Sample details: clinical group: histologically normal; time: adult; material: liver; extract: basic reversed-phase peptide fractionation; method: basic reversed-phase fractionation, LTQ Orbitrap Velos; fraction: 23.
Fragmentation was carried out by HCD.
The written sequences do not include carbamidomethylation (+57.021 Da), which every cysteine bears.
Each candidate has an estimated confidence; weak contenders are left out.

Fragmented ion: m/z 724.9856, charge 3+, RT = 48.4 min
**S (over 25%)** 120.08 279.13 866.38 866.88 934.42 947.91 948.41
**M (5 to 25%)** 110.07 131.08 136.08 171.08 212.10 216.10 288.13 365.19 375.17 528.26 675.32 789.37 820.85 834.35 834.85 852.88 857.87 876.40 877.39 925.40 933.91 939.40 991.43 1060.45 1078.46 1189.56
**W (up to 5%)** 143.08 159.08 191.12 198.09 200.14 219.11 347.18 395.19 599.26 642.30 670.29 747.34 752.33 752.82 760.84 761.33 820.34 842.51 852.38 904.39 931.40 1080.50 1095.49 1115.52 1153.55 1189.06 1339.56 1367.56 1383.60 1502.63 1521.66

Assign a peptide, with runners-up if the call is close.
NLHYFNSDSFASHPNYPY (very high, 99%)

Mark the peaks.
110.07 imm(H)
120.08 imm(F)
131.08 int. AS-CO
136.08 imm(Y)
159.08 int. AS
191.12 int. FA-CO
200.14 a2
212.10 int. PN
219.11 int. FA
279.13 y2
347.18 b3-H2O
365.19 b3
375.17 int. PNY
395.19 b6++
528.26 b4
675.32 b5
760.84 b13++
761.33 b13++ isotope
789.37 b6
857.87 b15-NH3++
866.38 b15++
866.88 b15++ isotope
876.40 b7
877.39 y7
931.40 y8-NH3
939.40 b16-NH3++
947.91 b16++
948.41 y8
991.43 b8
1060.45 b9-H2O
1078.46 b9
1095.49 y9
1367.56 y12-NH3
1383.60 b12

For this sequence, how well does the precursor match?
m/z calculated: 724.9852. Resulting error: +0.6 ppm.

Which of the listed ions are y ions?
y2, y7, y8 and y9.

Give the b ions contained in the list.
b3, b4, b5, b6, b7, b8, b9, b12, b13, b15 and b16.

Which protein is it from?
Aldo-keto reductase family 1 member C3 (AKR1C3, P42330), residues 302 to 319.